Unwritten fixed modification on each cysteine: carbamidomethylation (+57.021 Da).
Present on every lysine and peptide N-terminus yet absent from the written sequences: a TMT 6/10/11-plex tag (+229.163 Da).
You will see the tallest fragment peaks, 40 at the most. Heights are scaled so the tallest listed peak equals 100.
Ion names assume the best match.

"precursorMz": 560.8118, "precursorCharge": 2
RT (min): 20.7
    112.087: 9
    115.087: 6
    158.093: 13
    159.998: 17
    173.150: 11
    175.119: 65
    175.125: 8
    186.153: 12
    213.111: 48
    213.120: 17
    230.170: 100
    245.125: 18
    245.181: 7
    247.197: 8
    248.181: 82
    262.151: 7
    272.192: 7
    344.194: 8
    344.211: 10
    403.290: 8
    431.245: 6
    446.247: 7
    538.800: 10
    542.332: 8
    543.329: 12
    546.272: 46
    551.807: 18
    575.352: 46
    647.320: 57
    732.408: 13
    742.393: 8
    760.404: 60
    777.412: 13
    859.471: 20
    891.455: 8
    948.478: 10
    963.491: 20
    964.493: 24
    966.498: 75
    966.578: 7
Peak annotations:
immonium R-NH3: 112.087
y1-NH3: 158.093
y1: 175.119
whole tag: 230.170
y2-NH3: 245.125
y2: 262.151
y3-NH3: 344.194
b1: 344.211
b2: 431.245
b3: 546.272
prec-H2O++: 551.807
y5: 575.352
b4: 647.320
a5: 732.408
b5-H2O: 742.393
b5: 760.404
y7: 777.412
b6: 859.471
Interpretation: NSDTIVSR [near certain]
Modifications: only the fixed ones; Share of listed intensity explained: 56%; Taxon: Synechococcus sp.

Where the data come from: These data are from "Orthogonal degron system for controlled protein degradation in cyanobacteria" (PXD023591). Sample origin: Synechococcus elongatus PCC 7942 = FACHB-805. Acetone precipitation, TFE-assisted reduction/alkylation, trypsin/LysC digestion, C18 StageTip cleanup, TMT labelling and pooling; nanoLC C18 125-min gradient on Q Exactive HF-X, top-15 HCD DDA. Cleaved with trypsin.